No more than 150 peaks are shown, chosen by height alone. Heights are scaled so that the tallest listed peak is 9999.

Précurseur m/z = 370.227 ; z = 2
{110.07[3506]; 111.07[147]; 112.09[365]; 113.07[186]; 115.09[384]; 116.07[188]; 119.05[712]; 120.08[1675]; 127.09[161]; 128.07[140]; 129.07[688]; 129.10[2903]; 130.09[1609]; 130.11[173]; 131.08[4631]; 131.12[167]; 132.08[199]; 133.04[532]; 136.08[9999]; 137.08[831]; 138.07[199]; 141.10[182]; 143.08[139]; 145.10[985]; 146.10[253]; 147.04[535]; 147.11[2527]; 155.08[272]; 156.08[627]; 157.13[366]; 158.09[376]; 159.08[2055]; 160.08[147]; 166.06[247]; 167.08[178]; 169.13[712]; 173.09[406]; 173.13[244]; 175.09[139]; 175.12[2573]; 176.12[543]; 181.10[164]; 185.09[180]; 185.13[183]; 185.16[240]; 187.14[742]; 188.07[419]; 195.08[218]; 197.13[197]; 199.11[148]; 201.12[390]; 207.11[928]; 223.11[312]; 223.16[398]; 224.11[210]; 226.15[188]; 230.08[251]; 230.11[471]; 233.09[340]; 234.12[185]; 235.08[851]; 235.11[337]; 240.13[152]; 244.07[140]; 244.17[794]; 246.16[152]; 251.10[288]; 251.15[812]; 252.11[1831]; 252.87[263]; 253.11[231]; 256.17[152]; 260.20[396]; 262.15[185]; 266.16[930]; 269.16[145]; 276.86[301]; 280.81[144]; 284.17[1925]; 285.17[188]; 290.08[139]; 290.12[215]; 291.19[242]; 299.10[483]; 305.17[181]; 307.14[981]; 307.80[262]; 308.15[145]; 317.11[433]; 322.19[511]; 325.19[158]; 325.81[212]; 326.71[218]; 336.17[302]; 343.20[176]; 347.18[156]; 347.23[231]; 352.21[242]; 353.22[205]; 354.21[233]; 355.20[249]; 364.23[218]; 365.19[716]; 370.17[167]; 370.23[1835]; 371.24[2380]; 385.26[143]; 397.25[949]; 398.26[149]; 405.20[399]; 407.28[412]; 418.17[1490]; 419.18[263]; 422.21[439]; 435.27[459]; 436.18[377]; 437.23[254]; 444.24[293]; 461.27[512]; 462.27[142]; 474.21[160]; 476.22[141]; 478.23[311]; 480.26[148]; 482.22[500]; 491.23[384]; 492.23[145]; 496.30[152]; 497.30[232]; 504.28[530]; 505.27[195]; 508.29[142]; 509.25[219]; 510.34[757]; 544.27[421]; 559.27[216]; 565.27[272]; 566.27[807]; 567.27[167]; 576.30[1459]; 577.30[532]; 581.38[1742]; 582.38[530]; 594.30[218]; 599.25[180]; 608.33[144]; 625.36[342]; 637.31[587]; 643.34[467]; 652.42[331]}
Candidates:
1. SAALLHK: 99%
Modified residues: none | Chemical formula: C33H58N10O9 | Monoisotopic mass: 738.4388 Da | Backbone bonds with an ion: 6 of 6 | Observed mass: 738.439 Da | Stretches of unproven order: none
Marked peaks:
147.11	y1
284.17	y2
397.25	y3
510.34	y4
581.38	y5
291.19	y5²⁺
652.42	y6
326.71	y6²⁺
159.08	b2
230.11	b3
343.20	b4
129.10	y1-H2O
130.09	y1-NH3
266.16	y2-H2O
325.19	b4-H2O
131.08	a2
370.23	precursor²⁺
256.17	internal AAL
364.23	internal LLH
435.27	internal ALLH
110.07	Imm-H
111.07	Imm-H+i
130.11	y1-H2O+i
132.08	a2+i
285.17	y2+i
398.26	y3+i
582.38	y5+i

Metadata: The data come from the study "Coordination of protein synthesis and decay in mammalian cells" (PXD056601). Sample organism: Mus musculus. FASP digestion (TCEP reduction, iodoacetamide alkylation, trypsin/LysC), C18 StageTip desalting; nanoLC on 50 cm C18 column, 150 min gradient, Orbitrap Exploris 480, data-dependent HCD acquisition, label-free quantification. The proteins had been digested by trypsin. The instrument in this experiment was Orbitrap Exploris 480; ions were fragmented by HCD.